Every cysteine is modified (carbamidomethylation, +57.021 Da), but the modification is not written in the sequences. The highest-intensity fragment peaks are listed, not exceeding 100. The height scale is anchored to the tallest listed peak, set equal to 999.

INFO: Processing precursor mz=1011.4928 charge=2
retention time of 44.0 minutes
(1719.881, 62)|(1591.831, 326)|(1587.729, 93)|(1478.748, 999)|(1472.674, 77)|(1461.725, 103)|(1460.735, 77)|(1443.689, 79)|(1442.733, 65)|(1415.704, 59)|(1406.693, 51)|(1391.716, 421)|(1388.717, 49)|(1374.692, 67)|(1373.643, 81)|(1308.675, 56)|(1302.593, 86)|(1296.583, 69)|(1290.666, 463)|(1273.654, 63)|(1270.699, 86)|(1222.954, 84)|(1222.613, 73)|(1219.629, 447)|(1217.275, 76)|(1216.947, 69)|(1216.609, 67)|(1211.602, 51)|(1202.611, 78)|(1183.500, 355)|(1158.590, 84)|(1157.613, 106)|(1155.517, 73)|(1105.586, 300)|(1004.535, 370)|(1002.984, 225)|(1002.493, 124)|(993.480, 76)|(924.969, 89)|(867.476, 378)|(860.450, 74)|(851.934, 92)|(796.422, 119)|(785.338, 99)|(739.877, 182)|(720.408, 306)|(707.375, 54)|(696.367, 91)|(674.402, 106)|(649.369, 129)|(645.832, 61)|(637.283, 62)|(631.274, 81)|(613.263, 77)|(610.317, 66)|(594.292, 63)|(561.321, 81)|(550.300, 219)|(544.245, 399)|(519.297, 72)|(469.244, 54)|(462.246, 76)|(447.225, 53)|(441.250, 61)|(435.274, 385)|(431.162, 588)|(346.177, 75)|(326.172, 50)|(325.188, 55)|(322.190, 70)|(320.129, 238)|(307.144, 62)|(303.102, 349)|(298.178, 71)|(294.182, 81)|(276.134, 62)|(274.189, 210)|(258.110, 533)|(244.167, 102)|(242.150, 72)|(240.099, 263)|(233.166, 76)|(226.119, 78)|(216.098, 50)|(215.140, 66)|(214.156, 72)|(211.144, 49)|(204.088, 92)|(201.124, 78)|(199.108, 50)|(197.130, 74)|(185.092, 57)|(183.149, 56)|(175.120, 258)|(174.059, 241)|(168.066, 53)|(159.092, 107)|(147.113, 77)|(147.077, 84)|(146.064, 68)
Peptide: (+42.01)-MEQLSTANTHFAVDLFR - very strong, 99%
Mods: acetylation on the N-terminus; Calculated mass: 2020.9677 Da; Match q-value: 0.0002; Order taken from the database: none
Peak identities: y1 (175.12), y2 (322.19), y3 (435.27), y4 (550.30), y5 (649.37), y6 (720.41), y7 (867.48), y8 (1004.54), y9 (1105.59), y10 (1219.63), y10++ (610.32), y11 (1290.67), y11++ (645.83), y12 (1391.72), y12++ (696.37), y13 (1478.75), y13++ (739.88), y14 (1591.83), y14++ (796.42), y15 (1719.88), y15++ (860.45), y16++ (924.97), b1 (174.06), b2 (303.10), b3 (431.16), b4 (544.25), b5 (631.27), b10 (1155.52), b11 (1302.59), b14 (1587.73), y10-NH3 (1202.61), y12-NH3 (1374.69), y13-H2O (1460.74), y13-NH3 (1461.73), y15-NH3++ (851.93), b5-H2O (613.26), a1 (146.06), p-H2O++ (1002.49), p-NH3++ (1002.98), int. LS (201.12), int. QL-CO (214.16), int. NT (216.10), int. EQ-H2O (240.10), int. QL (242.15), int. EQ (258.11)

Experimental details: Taxon: Equus caballus. The sample: material: airway mucus from bronchoalveolar lavage fluid; extract: Alcian Blue precipitated mucus pellet, FASP tryptic digest. Digestion was done with trypsin. Mass spectrometer: Q Exactive HF. Fragmentation method: HCD.